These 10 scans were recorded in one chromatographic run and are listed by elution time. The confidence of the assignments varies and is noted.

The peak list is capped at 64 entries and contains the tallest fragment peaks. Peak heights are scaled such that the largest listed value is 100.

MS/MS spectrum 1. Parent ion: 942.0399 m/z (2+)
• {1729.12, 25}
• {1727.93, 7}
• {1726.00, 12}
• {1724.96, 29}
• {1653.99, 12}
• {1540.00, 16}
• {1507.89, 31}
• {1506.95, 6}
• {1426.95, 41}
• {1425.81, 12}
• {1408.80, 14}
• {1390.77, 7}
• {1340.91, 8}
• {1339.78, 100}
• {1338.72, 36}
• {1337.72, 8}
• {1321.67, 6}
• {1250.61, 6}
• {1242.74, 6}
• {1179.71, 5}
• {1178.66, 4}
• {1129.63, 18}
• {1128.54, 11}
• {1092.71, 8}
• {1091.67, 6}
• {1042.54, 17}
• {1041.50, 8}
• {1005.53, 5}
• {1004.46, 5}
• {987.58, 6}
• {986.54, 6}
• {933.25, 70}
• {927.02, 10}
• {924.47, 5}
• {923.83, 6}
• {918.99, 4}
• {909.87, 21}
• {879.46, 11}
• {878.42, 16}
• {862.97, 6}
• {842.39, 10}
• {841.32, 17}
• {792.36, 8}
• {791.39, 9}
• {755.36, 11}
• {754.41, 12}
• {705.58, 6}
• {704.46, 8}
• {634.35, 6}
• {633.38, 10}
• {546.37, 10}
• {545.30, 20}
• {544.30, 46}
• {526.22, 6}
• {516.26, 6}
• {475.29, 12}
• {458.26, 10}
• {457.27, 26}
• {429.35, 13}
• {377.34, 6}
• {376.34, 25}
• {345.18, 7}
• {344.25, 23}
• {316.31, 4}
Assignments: 376.34 y1; 475.29 y2; 546.37 y3; 633.38 y4; 704.46 y5; 791.39 y6; 878.42 y7; 1041.50 y8; 1128.54 y9; 1338.72 y11; 1425.81 y12; 344.25 b1; 457.27 b2; 544.30 b3; 754.41 b5; 1004.46 b7; 1091.67 b8; 1178.66 b9; 1506.95 b13; 1321.67 y11-NH3; 1408.80 y12-NH3; 526.22 b3-H2O; 986.54 b7-H2O; 1390.77 b12-NH3; 316.31 a1; 429.35 a2; 516.26 a3; 377.34 y1 isotope; 545.30 b3 isotope; 879.46 y7 isotope
ID: (+229.16)-NLSPLSYSSASAVK(+229.16) picked at isotope +1 - confident
Source protein: Carotenoid-cleaving dioxygenase, mitochondrial (Bco2, Q99NF1)

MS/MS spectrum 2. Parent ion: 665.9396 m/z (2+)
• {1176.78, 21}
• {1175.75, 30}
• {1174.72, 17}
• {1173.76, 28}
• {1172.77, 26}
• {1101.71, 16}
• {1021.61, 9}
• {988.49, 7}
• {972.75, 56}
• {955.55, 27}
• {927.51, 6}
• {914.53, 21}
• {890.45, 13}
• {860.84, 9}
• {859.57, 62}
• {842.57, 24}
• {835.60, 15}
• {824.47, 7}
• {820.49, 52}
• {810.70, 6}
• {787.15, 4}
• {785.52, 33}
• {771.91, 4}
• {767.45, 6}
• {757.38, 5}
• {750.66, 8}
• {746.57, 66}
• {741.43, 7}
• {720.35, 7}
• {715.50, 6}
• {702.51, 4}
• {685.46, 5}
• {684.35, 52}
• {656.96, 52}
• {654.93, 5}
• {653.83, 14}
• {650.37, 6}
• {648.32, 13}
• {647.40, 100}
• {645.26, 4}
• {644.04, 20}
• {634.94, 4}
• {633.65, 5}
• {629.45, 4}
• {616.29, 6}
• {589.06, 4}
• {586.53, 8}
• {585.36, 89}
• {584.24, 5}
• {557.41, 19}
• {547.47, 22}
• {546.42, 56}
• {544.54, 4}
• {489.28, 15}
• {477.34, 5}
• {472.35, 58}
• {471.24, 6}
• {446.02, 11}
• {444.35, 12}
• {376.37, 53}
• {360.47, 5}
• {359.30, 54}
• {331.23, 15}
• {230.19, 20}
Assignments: 376.37 y1; 489.28 y2; 546.42 y3; 647.40 y4; 746.57 y5; 859.57 y6; 972.75 y7; 359.30 b1; 472.35 b2; 585.36 b3; 684.35 b4; 785.52 b5; 842.57 b6; 955.55 b7; 471.24 y2-H2O; 629.45 y4-H2O; 767.45 b5-H2O; 824.47 b6-H2O; 331.23 a1; 444.35 a2; 557.41 a3; 656.96 precursor-H2O 2+; 360.47 b1 isotope; 547.47 y3 isotope; 586.53 b3 isotope; 648.32 y4 isotope; 685.46 b4 isotope
ID: (+229.16)-EILVTGIK(+229.16) - confident
Source protein: ATP synthase F(1) complex catalytic subunit beta, mitochondrial (Atp5f1b, P56480)

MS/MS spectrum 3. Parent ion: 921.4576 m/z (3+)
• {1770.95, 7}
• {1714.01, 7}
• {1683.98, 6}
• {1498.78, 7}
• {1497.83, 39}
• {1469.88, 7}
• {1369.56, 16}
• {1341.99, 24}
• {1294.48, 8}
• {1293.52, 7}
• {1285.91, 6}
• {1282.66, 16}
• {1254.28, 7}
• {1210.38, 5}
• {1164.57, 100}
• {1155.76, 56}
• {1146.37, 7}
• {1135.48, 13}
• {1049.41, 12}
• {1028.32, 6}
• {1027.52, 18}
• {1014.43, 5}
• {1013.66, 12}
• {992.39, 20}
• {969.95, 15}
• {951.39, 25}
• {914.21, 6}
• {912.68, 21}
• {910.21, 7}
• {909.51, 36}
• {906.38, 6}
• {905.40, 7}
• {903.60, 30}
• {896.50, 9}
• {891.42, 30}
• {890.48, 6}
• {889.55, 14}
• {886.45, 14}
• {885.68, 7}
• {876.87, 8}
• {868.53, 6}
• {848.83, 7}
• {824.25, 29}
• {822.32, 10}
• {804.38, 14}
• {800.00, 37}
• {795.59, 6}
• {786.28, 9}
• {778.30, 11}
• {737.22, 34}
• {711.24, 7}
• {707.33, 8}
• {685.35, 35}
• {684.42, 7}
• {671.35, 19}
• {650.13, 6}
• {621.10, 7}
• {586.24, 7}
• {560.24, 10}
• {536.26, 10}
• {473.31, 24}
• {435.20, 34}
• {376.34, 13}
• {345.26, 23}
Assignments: 435.20 y3; 536.26 y4; 650.13 y5; 737.22 y6; 824.25 y7; 992.39 y9; 1049.41 y10; 1293.52 y12; 711.24 y13 2+; 804.38 y14 2+; 868.53 y15 2+; 345.26 b1; 473.31 b2; 586.24 b3; 685.35 b4; 786.28 b5; 1027.52 b7; 671.35 b9 2+; 1469.88 b10; 800.00 b11 2+; 1714.01 b12; 1770.95 b13; 969.95 b15 2+; 1013.66 b16 2+; 1294.48 b21 2+; 896.50 b6-H2O; 876.87 b13-H2O 2+; 1155.76 b8 or b19-H2O 2+; 1164.57 y11 or b19 2+; 1028.32 b7 isotope
ID: (+229.16)-DQLVTQLQWQEN(+0.98)GPASSNTPYR - confident
Source protein: Guanine nucleotide-exchange factor SEC12 (Preb, Q9WUQ2)

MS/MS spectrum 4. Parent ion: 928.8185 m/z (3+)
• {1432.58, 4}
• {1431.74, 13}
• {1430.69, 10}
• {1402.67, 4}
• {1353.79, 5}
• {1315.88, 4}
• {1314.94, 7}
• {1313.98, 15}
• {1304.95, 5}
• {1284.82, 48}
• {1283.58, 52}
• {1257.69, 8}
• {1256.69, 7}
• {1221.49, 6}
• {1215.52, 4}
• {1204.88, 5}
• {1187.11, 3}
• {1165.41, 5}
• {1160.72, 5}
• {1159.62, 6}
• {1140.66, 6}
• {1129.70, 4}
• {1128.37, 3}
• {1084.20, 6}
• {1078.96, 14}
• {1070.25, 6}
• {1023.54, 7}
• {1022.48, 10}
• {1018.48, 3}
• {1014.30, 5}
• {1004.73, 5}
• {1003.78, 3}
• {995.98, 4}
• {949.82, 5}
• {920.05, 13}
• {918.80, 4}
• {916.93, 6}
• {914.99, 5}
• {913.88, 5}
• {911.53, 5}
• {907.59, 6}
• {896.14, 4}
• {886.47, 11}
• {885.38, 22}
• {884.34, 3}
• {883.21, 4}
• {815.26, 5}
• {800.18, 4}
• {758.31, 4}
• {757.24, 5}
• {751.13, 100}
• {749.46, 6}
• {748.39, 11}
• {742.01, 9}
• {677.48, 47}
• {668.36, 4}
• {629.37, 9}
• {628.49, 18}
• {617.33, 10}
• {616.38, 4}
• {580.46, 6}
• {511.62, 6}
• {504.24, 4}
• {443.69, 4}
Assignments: 504.24 y2; 617.33 y3; 748.39 y4; 885.38 y5; 1022.48 y6; 1159.62 y7; 1256.69 y8; 1353.79 y9; 677.48 y9 2+; 751.13 y10 2+; 1078.96 y15 2+; 1283.58 b9; 1430.69 b10; 1018.48 b15 2+; 1084.20 b16 2+; 742.01 y10-H2O 2+; 628.49 b4 or y8 2+; 749.46 y4 isotope; 886.47 y5 isotope; 1023.54 y6 isotope; 1160.72 y7 isotope
ID: (+229.16)-LLGDEYTFDFPPHHHMIQK(+229.16) picked at isotope +1 - confident
Source protein: Sarcosine dehydrogenase, mitochondrial (Sardh, Q99LB7)

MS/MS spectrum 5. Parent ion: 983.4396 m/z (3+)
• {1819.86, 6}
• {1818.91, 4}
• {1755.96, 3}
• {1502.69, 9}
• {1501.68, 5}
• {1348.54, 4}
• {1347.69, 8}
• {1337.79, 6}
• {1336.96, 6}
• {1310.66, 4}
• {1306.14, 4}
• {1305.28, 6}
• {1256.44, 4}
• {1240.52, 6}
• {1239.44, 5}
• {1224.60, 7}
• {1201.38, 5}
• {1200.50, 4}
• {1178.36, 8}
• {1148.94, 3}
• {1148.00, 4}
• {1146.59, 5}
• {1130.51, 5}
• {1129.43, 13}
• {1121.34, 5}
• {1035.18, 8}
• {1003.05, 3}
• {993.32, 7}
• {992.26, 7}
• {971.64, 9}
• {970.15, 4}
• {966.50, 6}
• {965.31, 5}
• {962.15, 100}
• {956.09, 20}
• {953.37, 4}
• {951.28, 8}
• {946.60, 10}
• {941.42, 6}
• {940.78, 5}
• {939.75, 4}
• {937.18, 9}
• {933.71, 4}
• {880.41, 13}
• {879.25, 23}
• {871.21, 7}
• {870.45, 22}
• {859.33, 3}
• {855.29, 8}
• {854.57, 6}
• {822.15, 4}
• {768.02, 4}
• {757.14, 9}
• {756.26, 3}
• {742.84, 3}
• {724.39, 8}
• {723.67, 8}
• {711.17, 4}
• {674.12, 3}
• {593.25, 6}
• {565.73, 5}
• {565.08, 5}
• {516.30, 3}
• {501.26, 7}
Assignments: 593.25 y5; 993.32 y9; 565.73 y10 2+; 1201.38 y11; 724.39 y13 2+; 1224.60 y22 2+; 1310.66 y24 2+; 501.26 b3; 953.37 b7; 1239.44 b10; 1501.68 b12; 1818.91 b15; 1035.18 b17 2+; 1336.96 b23 2+; 855.29 y15 2+ or y23 3+
ID: (+229.16)-VGDSM(+15.99)SMGNDFDVFAHIGN(+0.98)DTSETR - unlikely; alternatively (+229.16)-VGDSM(+15.99)SMGNDFDVFAHIGNDTSETR picked at isotope +1 - unlikely; alternatively (+229.16)-VGDSMSM(+15.99)GNDFDVFAHIGN(+0.98)DTSETR - unlikely; alternatively (+229.16)-VGDSM(+15.99)SMGN(+0.98)DFDVFAHIGNDTSETR - unlikely

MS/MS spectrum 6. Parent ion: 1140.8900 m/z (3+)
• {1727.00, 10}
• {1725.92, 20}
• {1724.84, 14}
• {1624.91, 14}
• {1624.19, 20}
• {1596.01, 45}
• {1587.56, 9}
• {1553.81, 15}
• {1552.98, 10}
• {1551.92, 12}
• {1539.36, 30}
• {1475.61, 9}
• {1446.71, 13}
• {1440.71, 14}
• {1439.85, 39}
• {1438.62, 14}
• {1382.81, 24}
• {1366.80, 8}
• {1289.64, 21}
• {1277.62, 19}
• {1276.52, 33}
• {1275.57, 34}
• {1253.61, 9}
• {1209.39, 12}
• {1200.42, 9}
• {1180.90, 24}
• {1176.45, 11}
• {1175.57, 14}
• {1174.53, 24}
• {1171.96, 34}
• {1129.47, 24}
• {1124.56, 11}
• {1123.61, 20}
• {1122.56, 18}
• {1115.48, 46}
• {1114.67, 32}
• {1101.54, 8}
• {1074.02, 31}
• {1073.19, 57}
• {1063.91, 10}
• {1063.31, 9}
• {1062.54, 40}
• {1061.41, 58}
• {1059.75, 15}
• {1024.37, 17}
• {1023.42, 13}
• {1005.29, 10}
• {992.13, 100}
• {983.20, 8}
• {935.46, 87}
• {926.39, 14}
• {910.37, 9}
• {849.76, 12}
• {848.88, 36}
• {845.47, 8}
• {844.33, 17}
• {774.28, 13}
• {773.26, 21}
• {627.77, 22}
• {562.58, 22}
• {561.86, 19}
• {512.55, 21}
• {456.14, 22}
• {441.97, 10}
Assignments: 844.33 y8; 1061.41 y10; 1174.53 y11; 1275.57 y12; 1438.62 y13; 1551.92 y14; 773.26 b6; 910.37 b7; 1023.42 b8; 1122.56 b9; 561.86 b9 2+; 1253.61 b10; 1366.80 b11; 848.88 b14 2+; 1073.19 b18 2+; 1123.61 b19 2+; 1114.67 b19-H2O 2+; 1553.81 a13; 456.14 y4-NH3 or b7 2+; 774.28 b6 isotope; 845.47 y8 isotope; 1062.54 y10 isotope; 1175.57 y11 isotope; 1276.52 y12 isotope; 1552.98 y14 isotope
ID: (+229.16)-VASGNDHLVMLTNDGDLYTLGC(+57.02)GEQGQLGR picked at isotope +1 - possible; alternatively (+229.16)-VASGNDHLVMLTN(+0.98)DGDLYTLGC(+57.02)GEQGQLGR - unlikely

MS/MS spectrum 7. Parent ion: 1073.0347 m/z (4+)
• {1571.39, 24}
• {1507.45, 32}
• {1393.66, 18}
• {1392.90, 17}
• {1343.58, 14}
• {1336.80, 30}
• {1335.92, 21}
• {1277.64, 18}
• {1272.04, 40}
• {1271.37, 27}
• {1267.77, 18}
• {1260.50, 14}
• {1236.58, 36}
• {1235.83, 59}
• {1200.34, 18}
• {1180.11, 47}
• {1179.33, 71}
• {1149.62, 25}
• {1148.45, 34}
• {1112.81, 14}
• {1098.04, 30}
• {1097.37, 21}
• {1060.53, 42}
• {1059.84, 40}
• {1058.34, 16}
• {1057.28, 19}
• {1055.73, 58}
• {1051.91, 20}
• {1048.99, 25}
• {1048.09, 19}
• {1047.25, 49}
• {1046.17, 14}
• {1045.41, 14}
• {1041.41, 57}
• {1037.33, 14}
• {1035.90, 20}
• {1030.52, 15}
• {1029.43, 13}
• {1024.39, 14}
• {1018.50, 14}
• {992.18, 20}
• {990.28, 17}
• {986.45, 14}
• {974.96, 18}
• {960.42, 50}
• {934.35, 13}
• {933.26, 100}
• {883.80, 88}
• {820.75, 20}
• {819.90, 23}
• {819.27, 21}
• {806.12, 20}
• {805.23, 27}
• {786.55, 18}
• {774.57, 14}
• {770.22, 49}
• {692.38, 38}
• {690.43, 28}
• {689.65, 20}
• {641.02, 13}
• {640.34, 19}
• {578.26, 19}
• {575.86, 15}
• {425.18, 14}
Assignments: 578.26 y5; 692.38 y6; 805.23 y7; 933.26 y8; 990.28 y9; 1047.25 y10; 1148.45 y11; 425.18 b5 2+; 575.86 b8 2+; 640.34 b9 2+; 689.65 b10 2+; 770.22 b11 2+; 819.27 b12 2+; 883.80 b13 2+; 1041.41 b16 2+; 1098.04 b17 2+; 1179.33 b18 2+; 1235.83 b19 2+; 1271.37 b20 2+; 1335.92 b21 2+; 1392.90 b22 2+; 1029.43 y10-H2O; 1018.50 b7-NH3; 934.35 y8 isotope; 1149.62 y11 isotope
ID: (+229.16)-QLQHIVSDEVC(+57.02)VQVTDLYLAENNNGATGGQLNSQTSR picked at isotope +1 - probable
Source protein: Paired amphipathic helix protein Sin3a (Sin3a, Q60520)

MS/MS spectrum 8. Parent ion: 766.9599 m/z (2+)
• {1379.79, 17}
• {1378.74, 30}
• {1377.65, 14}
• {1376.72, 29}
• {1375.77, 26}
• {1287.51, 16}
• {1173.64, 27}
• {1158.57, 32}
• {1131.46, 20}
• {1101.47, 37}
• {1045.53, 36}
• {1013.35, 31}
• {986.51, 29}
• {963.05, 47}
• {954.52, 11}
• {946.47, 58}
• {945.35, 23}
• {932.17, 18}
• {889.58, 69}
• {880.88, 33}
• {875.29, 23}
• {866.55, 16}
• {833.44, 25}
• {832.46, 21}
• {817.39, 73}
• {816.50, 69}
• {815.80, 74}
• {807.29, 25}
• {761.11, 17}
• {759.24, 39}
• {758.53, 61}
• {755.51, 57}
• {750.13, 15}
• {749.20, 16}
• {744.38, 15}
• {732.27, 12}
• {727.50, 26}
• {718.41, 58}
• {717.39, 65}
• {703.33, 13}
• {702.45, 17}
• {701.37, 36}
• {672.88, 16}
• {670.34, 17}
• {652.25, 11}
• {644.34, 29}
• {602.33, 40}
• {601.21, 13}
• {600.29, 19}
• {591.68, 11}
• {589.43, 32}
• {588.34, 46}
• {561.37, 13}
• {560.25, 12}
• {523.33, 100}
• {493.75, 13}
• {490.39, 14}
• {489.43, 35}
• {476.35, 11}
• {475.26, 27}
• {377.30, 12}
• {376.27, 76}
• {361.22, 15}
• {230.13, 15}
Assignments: 376.27 y1; 489.43 y2; 717.39 y4; 832.46 y5; 361.22 b1; 475.26 b2; 701.37 b4; 816.50 b5; 560.25 a3; 588.34 b3 or y3; 945.35 b6 or y6; 377.30 y1 isotope; 476.35 b2 isotope; 490.39 y2 isotope; 702.45 b4 isotope
ID: (+229.16)-MNLLDEVLK(+229.16) - confident
Source protein: Alpha-aminoadipic semialdehyde synthase, mitochondrial (Aass, Q99K67)

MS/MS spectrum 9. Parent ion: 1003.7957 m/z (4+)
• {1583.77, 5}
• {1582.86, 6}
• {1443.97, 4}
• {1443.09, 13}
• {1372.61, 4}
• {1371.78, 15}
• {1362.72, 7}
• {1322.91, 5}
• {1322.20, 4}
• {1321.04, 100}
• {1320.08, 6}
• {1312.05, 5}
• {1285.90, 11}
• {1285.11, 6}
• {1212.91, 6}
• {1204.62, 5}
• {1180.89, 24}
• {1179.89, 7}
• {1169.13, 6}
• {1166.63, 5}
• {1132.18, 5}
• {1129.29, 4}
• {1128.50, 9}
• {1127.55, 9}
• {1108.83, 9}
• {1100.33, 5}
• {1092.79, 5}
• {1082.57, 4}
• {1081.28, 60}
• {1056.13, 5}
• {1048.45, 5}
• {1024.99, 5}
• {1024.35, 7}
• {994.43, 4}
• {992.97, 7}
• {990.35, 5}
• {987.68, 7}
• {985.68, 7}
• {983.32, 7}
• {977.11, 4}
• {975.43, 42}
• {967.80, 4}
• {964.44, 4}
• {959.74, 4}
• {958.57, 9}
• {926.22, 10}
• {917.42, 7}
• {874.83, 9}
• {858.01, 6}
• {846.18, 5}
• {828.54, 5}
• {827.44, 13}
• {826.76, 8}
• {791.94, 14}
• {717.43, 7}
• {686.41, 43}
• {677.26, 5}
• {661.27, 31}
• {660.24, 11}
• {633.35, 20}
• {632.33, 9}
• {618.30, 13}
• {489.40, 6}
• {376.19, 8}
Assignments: 376.19 y1; 489.40 y2; 618.30 y3; 717.43 y4; 1127.55 y8; 1371.78 y10; 686.41 y10 2+; 827.44 y13 2+; 926.22 y15 2+; 1166.63 y20 2+; 1582.86 b14; 791.94 b14 2+; 975.43 b18 2+; 1024.35 b19 2+; 1081.28 b20 2+; 1285.11 b24 2+; 1321.04 b25 2+; 1443.09 b27 2+; 1372.61 y10 isotope; 1583.77 b14 isotope
ID: (+229.16)-EAVRPSAVGEGQGDPPGDVLPTPLAPM(+15.99)PLAEVELK(+229.16) picked at isotope +1 - probable
Source protein: GRIP1-associated protein 1 (Gripap1, Q8VD04)

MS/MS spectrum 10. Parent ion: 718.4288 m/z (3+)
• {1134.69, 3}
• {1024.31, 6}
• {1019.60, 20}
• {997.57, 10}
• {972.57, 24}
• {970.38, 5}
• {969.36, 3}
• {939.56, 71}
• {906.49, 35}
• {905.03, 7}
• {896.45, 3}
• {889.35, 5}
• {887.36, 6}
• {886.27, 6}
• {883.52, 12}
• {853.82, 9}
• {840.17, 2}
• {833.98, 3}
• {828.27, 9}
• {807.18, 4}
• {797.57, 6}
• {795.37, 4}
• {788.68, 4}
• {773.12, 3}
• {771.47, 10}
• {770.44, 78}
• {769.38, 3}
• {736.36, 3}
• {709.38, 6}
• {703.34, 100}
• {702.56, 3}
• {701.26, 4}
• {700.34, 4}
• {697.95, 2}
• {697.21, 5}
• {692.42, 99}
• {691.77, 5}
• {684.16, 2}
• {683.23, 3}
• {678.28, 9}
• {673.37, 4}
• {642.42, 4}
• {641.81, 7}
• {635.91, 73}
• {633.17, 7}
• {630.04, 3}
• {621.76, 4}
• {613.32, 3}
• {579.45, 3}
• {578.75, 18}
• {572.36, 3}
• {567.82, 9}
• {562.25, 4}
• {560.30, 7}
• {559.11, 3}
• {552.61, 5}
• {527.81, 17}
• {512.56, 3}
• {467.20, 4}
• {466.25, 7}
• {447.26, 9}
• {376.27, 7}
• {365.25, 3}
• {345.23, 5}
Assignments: 376.27 y1; 447.26 y2; 560.30 y3; 673.37 y4; 770.44 y5; 883.52 y6; 997.57 y7; 1134.69 y8; 567.82 y8 2+; 527.81 y12 3+; 905.03 y14 2+; 345.23 b1; 906.49 b6; 1019.60 b7; 578.75 b8 2+; 635.91 b9 2+; 692.42 b10 2+; 797.57 b12 2+; 853.82 b13 2+; 771.47 y5 isotope
ID: (+229.16)-N(+0.98)EVSFVIHNLPIIAK(+229.16) - confident
Source protein: Selenide, water dikinase 2 (Sephs2, P97364)

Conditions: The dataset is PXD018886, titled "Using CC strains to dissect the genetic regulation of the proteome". Taxon: Mus musculus. Liver proteomes from male and female mice of 58 Collaborative Cross inbred strains were profiled to study genetic and sex regulation of protein abundance and map protein QTLs. Samples were multiplexed in twelve TMT11plex sets with a pooled reference channel, each fractionated before LC-MS/MS. Experimental condition: material: liver; strain: Collaborative Cross inbred strains (mixed); mixed: 10 Collaborative Cross mice of both sexes plus pooled reference channel. Digestion: trypsin. Measured on Orbitrap Fusion Lumos (CID). MS2 resolution: low (0.5 m/z tolerance).